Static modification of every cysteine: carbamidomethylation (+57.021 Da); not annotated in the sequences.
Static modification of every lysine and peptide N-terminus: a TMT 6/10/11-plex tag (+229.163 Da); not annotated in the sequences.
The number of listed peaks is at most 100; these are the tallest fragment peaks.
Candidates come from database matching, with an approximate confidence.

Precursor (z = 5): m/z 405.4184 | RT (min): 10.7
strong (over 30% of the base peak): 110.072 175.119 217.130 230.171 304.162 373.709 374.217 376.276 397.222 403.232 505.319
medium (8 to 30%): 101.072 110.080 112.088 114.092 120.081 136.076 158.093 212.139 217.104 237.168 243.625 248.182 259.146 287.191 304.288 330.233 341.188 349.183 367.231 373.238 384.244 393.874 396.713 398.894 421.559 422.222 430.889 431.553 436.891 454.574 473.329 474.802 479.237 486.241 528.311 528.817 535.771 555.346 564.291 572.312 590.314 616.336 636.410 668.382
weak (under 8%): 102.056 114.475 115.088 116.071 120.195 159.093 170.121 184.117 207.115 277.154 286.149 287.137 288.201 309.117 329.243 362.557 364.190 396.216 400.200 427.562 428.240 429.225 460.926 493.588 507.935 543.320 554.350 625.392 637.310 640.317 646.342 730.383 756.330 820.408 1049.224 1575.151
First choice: HVCGHHLHTVGGVVER
Reliability: 99%
Theoretical neutral mass: 2022.0533 Da
Precursor mass error: +1.2 ppm
Matched intensity: 32%
Cleavages seen: 10 of 15
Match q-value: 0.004
Precursor neutral mass: 2022.056 Da
Explained peaks: 175.119 y1, 304.162 y2, 403.232 y3, 616.336 y6, 367.231 b1, 184.117 b1^2, 820.408 b5, 479.237 b6^2, 535.771 b7^2, 436.891 b9^3, 507.935 b12^3, 158.093 y1-NH3, 286.149 y2-H2O, 287.137 y2-NH3, 102.056 E immonium, 110.072 H immonium, 112.088 R-NH3 immonium, 230.171 tag ion

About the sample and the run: Biological source: Rattus norvegicus. Conditions of this sample: material: adenohypophysis; multiplexed conditions: negative control and GnRH (gonadorelin) treated. The digesting enzyme was trypsin. Spectra were recorded on Q Exactive HF using HCD fragmentation.